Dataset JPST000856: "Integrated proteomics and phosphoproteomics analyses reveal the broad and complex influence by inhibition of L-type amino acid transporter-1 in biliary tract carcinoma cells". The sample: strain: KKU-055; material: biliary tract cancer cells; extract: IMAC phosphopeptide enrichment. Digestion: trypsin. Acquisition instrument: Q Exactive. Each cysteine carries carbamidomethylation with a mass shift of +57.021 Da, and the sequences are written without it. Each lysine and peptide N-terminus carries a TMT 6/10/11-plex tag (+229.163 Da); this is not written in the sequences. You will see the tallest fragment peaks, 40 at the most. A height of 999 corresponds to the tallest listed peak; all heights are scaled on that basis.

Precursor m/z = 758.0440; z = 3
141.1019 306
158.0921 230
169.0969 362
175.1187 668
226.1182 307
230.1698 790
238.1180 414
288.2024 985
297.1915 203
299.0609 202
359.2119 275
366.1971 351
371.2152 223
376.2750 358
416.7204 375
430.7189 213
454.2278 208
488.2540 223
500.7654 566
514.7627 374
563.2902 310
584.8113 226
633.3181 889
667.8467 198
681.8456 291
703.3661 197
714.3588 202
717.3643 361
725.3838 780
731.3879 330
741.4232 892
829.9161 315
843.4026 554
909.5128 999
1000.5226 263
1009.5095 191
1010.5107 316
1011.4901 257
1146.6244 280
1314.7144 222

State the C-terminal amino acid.
Arginine, R.

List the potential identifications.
{"EESREPAPAS(ph)PAPAGVEIR": 0.99}

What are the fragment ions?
{"int PA-CO": 141.1019, "y(1)-NH3": 158.0921, "int PA": 169.0969, "y(1)": 175.1187, "int PAG": 226.1182, "whole tag": 230.1698, "y(2)": 288.2024, "b(1)": 359.2119, "b(4)++": 366.1971, "y(7)++": 371.2152, "b(5)++": 430.7189, "int PAGVE": 454.2278, "b(2)": 488.2540, "b(7)++": 514.7627, "b(8)++": 563.2902, "b(10)-H3PO4++": 633.3181, "b(11)-H3PO4++": 681.8456, "b(4)-NH3": 714.3588, "b(12)-H3PO4++": 717.3643, "prec-H3PO4+++": 725.3838, "b(4)": 731.3879, "y(7)": 741.4232, "b(15)-H3PO4++": 829.9161, "b(5)-NH3": 843.4026, "y(9)": 909.5128, "b(18)-H3PO4++": 1000.5226, "b(7)-H2O": 1010.5107, "b(7)-NH3": 1011.4901, "y(12)-H3PO4": 1146.6244, "y(14)-H3PO4": 1314.7144}